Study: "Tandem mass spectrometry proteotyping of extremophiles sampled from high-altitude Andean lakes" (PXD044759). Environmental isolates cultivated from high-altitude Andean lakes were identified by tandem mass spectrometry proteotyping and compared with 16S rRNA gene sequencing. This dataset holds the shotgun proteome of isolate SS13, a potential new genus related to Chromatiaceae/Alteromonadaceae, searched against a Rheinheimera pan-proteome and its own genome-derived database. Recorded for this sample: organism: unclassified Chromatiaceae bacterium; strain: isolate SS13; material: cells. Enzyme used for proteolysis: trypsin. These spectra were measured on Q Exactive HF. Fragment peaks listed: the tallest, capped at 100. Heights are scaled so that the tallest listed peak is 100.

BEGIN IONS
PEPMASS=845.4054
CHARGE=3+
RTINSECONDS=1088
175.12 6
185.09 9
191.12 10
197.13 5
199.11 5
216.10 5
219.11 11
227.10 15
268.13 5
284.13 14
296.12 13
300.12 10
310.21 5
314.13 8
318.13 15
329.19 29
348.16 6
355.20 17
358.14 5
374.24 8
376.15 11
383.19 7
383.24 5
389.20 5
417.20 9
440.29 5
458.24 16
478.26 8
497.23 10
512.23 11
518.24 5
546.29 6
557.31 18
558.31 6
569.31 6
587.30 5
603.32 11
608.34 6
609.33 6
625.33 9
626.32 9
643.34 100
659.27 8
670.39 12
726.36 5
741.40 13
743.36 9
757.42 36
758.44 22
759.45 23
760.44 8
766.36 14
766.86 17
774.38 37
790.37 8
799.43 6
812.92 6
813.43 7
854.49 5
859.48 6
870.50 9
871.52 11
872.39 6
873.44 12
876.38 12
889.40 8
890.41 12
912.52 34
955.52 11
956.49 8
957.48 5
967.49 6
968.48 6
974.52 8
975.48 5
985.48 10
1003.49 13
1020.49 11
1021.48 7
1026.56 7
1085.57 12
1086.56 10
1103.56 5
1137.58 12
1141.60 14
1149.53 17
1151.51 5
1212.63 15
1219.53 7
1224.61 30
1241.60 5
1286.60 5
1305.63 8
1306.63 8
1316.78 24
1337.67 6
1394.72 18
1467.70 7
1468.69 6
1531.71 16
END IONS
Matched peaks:
- 374.24: y3 +NLK
- 546.29: y5 +GD
- 643.34: y6 +P
- 774.38: y7 +M
- 873.44: y8 +V
- 1020.49: y9 +M[Oxidation]
- 1149.53: y10 +E
- 1305.63: y12 +GV
- 1531.71: y14 +PE
- 766.36: y14++
- 318.13: b3 +TTD
- 417.20: b4 +V
- 518.24: b5 +T
- 890.41: b9
- 1003.49: b10 +L
- 1286.60: b13 +PEG
- 625.33: y6-H2O
- 626.32: y6-NH3
- 185.09: b2-H2O
- 300.12: b3-H2O
- 743.36: b8-H2O
- 872.39: b9-H2O
- 985.48: b10-H2O
- 389.20: a4
- 284.13: internal-PEG
- 376.15: internal-VEM[Oxidation]
- 383.19: internal-PEGV
- 497.23: internal-PGDNL
- 512.23: internal-PEGVE
- 659.27: internal-PEGVEM[Oxidation]
- 766.86: y14++ 13C
- 1306.63: y12 13C
Top candidate: TTDVTGSVELPEGVEM[Oxidation]VMPGDNLK
P(correct): 0.99
PTMs: oxidation on M16
Monoisotopic mass: 2533.1928 Da
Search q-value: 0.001
Order not fixed by the main ion series: T1-D3, G6-E9, P11-E12, G20-D21, N22-K24